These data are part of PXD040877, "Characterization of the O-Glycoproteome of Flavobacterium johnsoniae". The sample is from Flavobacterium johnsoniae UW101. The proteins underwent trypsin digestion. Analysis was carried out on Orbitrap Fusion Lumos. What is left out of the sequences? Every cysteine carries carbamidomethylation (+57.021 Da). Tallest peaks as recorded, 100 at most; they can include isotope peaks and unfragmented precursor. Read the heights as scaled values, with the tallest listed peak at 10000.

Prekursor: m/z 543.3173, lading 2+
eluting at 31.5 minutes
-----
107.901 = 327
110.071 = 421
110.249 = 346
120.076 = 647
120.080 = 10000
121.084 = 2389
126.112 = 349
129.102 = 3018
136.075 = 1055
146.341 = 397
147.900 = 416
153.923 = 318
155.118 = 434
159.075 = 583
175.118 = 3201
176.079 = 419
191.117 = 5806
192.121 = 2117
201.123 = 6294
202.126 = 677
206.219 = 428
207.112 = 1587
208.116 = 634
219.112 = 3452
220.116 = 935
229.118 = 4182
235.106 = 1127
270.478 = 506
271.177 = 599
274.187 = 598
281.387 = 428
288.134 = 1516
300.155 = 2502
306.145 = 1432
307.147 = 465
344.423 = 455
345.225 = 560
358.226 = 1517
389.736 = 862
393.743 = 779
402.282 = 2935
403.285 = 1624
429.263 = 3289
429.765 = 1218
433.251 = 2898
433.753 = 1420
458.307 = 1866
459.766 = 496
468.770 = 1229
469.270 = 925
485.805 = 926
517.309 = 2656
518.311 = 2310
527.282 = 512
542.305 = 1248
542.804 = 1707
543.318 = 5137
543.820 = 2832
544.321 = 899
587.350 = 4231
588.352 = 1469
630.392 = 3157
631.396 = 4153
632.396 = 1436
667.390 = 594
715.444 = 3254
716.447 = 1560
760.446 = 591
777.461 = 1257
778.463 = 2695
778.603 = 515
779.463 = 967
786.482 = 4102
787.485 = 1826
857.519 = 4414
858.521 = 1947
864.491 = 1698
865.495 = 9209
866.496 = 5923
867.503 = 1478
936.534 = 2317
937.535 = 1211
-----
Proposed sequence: DLAAKELGLR
Probability correct: 0.99
PTMs: none | Formula: C47H84N14O15 | Error: -3.7 ppm | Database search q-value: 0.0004 | Protein match: Formate-dependent phosphoribosylglycinamide formyltransferase (purT, A5FJ49) | Protein positions: 107-116 | Observed mass: 1084.620 Da
Fragment matches: a2 (201.123), precursor^2 (543.318), y8 (857.519), y5 (587.350), b2 (229.118), y7 (786.482), y8^2 (429.263), y6 (715.444), y1 (175.118), precursor^2 isotope (543.820), b3 (300.155), y8 isotope (858.521), y4 (458.307), y7 isotope (787.485), y6 isotope (716.447), y6^2 (358.226), y5 isotope (588.352), y8^2 isotope (429.765), y9^2 (485.805), precursor^2 2nd isotope (544.321), y7^2 (393.743), a2 isotope (202.126), y2-17 (271.177), y3 (345.225)
Further peaks fit a co-eluting peptide: FASFIDKVR (2+), giving b2 (219.112), y2 (274.187), b3 (306.145), y3 (402.282), y4 (517.309), y5 (630.392), y6 (777.461), y7 (864.491)